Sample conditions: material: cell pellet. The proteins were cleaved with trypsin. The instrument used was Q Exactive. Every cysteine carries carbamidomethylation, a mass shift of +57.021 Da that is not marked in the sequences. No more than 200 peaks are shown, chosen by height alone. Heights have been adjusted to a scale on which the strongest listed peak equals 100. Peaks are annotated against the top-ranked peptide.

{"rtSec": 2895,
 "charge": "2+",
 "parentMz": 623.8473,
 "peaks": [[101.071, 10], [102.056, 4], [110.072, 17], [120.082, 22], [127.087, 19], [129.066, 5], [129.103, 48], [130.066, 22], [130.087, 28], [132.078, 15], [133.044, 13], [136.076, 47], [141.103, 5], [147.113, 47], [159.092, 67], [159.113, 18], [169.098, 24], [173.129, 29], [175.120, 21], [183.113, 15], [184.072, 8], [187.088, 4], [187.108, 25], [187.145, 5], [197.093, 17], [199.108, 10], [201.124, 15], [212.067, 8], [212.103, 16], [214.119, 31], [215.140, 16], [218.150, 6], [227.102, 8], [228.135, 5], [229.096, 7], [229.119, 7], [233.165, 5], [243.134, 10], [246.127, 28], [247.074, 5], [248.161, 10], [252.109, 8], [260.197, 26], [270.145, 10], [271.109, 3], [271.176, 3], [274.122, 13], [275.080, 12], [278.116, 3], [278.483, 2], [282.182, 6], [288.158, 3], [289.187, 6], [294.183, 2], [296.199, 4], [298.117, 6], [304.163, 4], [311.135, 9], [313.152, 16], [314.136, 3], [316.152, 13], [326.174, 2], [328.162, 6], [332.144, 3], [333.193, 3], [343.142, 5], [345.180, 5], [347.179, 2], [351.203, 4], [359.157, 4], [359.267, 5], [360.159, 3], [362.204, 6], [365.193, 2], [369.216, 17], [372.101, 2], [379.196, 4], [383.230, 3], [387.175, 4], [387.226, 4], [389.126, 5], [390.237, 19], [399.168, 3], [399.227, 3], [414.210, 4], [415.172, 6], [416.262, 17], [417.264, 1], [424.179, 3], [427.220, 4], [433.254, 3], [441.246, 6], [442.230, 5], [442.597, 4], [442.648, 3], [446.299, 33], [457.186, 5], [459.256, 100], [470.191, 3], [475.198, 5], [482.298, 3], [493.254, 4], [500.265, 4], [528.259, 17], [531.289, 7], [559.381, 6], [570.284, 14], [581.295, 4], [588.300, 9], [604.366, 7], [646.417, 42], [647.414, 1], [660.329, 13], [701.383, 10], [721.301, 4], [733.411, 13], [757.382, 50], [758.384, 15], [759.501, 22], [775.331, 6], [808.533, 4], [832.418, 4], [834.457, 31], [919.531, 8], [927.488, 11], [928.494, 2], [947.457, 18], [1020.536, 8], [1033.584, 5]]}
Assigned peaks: 129.103 y1-18, 130.087 y1-17, 133.044 imm(C(cam)), 147.113 y1, 197.093 b2-17, 214.119 b2, 260.197 y2, 311.135 b3-17, 328.162 b3, 359.267 y3, 446.299 y4, 559.381 y5, 646.417 y6, 759.501 y7, 919.531 y8, 1033.584 y9
Sequence: VNNCLSISVLK, very strong, 99%
PTMs: only the fixed ones; Theoretical neutral mass: 1245.6751 Da; Share of listed intensity explained: 23%; Backbone bonds with an ion: 9 of 10; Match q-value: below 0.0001; Source protein: DUF342 domain-containing protein (FUT82_06145, A0A0B7GQR1); Protein positions: 447-457; Neutral mass: 1245.680 Da
Likely co-fragmented peptide: YGGHLPNSIGIPEDQLR, charge 3, m/z 622.66; its peaks: 175.120 y1, 278.116 b3, 415.172 b4, 416.262 y3, 528.259 b5, 531.289 y4, 660.329 y5, 757.382 y6, 927.488 y8